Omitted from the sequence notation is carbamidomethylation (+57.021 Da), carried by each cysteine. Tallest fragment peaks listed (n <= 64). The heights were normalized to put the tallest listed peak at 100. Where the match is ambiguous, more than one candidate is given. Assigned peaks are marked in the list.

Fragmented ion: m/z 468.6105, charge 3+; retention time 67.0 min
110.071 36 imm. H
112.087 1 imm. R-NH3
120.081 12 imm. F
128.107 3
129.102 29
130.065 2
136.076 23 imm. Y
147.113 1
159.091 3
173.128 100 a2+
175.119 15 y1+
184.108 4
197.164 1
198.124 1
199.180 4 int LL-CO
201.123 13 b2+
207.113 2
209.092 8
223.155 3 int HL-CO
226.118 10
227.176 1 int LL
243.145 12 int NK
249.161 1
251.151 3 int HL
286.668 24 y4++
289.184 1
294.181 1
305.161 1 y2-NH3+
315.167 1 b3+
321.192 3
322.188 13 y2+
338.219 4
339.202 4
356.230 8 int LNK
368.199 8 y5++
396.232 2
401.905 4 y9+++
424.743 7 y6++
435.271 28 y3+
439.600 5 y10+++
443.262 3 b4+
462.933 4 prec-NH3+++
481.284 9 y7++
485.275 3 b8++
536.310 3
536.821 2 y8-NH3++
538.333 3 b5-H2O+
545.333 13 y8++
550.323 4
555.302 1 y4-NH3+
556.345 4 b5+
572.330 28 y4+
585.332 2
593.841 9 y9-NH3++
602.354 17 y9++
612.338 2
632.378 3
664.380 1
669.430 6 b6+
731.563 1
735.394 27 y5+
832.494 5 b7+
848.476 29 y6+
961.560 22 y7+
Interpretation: SLNKLLYHLFR
Probability: 99%
Matched intensity: 84%
Bond coverage: 10 of 10
Protein: E3 ubiquitin-protein ligase listerin (Ltn1, Q6A009)
Protein positions: 1509-1519
Species: Mus musculus
Neutral mass: 1402.810 Da
Residues the ladder does not order: none

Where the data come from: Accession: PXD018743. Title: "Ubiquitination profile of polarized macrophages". The sample analysed here came from Mus musculus. Sample conditions: material: macrophages; treatment: lipopolysaccharide; extract: K-ε-GG ubiquitin remnant peptide enrichment. For digestion, trypsin was used. Instrument: Q Exactive (fragmentation by HCD).